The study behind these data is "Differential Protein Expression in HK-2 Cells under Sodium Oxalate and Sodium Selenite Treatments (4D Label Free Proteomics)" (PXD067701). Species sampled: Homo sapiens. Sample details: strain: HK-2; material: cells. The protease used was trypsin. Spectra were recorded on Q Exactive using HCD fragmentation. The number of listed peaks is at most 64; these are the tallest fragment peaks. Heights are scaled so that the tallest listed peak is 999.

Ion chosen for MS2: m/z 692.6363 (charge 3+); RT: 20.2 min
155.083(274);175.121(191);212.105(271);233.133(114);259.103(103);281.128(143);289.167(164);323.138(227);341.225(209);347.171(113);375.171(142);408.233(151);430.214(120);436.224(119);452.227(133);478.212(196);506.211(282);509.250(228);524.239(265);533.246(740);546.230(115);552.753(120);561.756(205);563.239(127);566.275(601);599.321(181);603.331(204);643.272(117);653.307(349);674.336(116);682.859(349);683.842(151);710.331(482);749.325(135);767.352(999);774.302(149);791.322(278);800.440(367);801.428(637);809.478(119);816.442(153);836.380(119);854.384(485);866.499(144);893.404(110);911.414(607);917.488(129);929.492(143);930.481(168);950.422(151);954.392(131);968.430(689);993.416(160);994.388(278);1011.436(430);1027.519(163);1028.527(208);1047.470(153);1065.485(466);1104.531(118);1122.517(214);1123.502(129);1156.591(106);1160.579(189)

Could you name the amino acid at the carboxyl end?
R = arginine.

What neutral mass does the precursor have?
M = (m/z − 1.00728) × 3 = 2074.887 Da.

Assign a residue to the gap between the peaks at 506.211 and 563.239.
The distance between the peaks is 57.028, which fits the residue mass of glycine (G), 57.021.

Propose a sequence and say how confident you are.
MGGPYGGGNYGPGGSGGSGGYGGR
Certainty: 99%

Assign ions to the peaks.
767.352 [y_9], 533.246 [y_13^2], 968.430 [y_12], 911.414 [y_11], 566.275 [y_6], 854.384 [y_10], 710.331 [y_8], 1065.485 [y_13], 653.307 [y_7], 506.211 [b_5], 994.388 [b_11-NH3], 791.322 [b_9], 155.083 [internal GP], 212.105 [internal GGP], 524.239 [y_13-H2O^2], 509.250 [y_5], 1122.517 [y_14], 561.756 [y_14^2], 175.121 [y_1], 289.167 [y_3], 1047.470 [y_13-H2O], 950.422 [y_12-H2O], 774.302 [b_9-NH3], 375.171 [y_9-H2O^2], 452.227 [y_4], 954.392 [b_10], 563.239 [b_6], 552.753 [y_14-H2O^2], 836.380 [y_10-H2O], 893.404 [y_11-H2O]

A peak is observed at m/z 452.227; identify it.
The peak at m/z 452.227 comes from y_4, that is, the last 4 residues (YGGR), charge 1+.

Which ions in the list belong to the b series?
b5, b6, b9 and b10.

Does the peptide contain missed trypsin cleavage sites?
Missed cleavages: none.

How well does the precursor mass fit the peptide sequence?
With a calculated m/z of 692.6257, the error comes to +15.4 ppm.